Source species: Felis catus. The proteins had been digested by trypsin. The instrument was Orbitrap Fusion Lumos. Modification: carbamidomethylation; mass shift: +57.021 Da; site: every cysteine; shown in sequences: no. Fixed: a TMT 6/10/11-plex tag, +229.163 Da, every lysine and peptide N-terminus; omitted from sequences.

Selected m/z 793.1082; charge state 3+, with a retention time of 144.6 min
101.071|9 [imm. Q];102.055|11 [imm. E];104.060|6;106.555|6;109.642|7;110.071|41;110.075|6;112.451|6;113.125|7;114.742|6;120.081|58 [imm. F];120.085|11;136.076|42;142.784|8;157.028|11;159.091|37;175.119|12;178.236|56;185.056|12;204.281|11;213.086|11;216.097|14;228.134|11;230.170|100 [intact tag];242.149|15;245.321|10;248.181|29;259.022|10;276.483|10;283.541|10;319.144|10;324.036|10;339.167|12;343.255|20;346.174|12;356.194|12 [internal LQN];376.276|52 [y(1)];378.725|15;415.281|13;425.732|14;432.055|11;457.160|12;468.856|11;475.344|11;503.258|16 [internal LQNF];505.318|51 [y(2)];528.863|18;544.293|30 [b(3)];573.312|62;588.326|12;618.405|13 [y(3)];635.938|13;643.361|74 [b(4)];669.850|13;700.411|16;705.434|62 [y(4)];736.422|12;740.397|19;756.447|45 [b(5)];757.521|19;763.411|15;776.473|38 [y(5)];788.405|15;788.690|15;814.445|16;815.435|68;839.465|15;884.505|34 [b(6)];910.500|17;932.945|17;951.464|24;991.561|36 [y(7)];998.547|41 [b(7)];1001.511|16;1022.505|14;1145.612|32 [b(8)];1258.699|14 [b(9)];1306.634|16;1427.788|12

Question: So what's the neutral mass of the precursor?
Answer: 2376.303 Da, obtained as 3 × (m/z − 1.00728).

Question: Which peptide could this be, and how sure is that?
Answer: ANEVLQNFLQSQASIEK
Confidence in the match: confident
Runners-up: none found

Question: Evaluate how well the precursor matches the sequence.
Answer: From the calculated m/z, 793.1091, an error of -1.1 ppm follows.

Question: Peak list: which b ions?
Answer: b3, b4, b5, b6, b7, b8 and b9.